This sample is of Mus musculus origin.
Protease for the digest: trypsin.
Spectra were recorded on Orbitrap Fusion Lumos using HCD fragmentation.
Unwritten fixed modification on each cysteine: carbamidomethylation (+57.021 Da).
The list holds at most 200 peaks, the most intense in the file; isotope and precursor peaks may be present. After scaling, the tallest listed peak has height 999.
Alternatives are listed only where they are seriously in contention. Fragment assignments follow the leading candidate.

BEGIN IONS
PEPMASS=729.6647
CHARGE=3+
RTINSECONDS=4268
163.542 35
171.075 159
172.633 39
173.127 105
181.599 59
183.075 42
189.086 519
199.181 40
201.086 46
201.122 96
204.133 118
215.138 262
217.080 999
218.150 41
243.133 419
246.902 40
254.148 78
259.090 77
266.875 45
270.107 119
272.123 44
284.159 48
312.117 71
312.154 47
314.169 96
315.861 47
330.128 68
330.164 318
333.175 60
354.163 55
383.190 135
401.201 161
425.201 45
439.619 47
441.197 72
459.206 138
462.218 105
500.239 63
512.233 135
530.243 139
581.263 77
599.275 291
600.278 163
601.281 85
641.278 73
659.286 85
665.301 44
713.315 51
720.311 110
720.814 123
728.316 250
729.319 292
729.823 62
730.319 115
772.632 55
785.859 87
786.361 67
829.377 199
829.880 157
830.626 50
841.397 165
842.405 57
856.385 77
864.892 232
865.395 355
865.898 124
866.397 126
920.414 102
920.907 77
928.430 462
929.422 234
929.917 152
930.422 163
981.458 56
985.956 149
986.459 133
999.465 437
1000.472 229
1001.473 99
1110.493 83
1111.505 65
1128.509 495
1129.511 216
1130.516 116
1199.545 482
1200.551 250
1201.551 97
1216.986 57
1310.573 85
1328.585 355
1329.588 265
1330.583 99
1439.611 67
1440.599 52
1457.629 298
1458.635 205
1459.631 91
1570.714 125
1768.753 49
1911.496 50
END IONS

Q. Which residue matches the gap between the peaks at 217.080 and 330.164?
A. The gap comes to 113.084. The residue that fits is leucine or isoleucine (L/I), residue mass 113.084.

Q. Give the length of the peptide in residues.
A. The peptide has 20 residues.

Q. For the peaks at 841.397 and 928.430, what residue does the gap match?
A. The separation is 87.033, consistent with serine (S) at residue mass 87.032.

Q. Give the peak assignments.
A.
173.127 → int(SL-CO)
189.086 → a2
201.086 → int(Q(deam)A)
201.122 → int(SL)
204.133 → y2
215.138 → int(EL-CO)
217.080 → b2
243.133 → int(EL)
259.090 → int(EE)
272.123 → int(AEA)
312.117 → int(EEA-H2O)
312.154 → b3-H2O
314.169 → int(LQ(deam)A)
330.128 → int(EEA)
330.164 → b3
333.175 → y3
401.201 → int(LQ(deam)AS)
441.197 → b4-H2O
459.206 → b4
462.218 → y4
500.239 → y9 2+
512.233 → b5-H2O
530.243 → b5
581.263 → y5-H2O
599.275 → y5
600.278 → y5 13C
601.281 → y5 13C2
720.311 → y13-H2O 2+
720.814 → y13-H2O 2+ 13C
785.859 → y14 2+
786.361 → y14 2+ 13C
829.377 → y15 2+
829.880 → y15 2+ 13C
841.397 → y7
842.405 → y7 13C
856.385 → y16-NH3 2+
864.892 → y16 2+
865.395 → y16 2+ 13C
865.898 → y16 2+ 13C2
866.397 → y16 2+ 13C3
920.414 → y17-H2O 2+
928.430 → y8
981.458 → y9-H2O
985.956 → y18 2+
986.459 → y18 2+ 13C
999.465 → y9
1000.472 → y9 13C
1001.473 → y9 13C2
1110.493 → y10-H2O
1111.505 → y10-H2O 13C
1128.509 → y10
1129.511 → y10 13C
1130.516 → y10 13C2
1199.545 → y11
1200.551 → y11 13C
1201.551 → y11 13C2
1310.573 → y12-H2O
1328.585 → y12
1329.588 → y12 13C
1330.583 → y12 13C2
1439.611 → y13-H2O
1457.629 → y13
1458.635 → y13 13C
1459.631 → y13 13C2
1570.714 → y14

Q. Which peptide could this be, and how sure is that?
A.
1. SELQ(deam)ASLEEAEASLEHEEGK	0.99

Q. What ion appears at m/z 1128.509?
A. The peak at m/z 1128.509 is y10: the last 10 residues (EASLEHEEGK), charge 1+.

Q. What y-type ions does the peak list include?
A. y2, y3, y4, y5, y7, y8, y9, y10, y11, y12, y13, y14, y15, y16 and y18.

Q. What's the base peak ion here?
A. m/z 217.080 is b2: the first 2 residues (SE), charge 1+.

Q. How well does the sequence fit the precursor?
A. Calc. m/z 729.6694, error -6.4 ppm.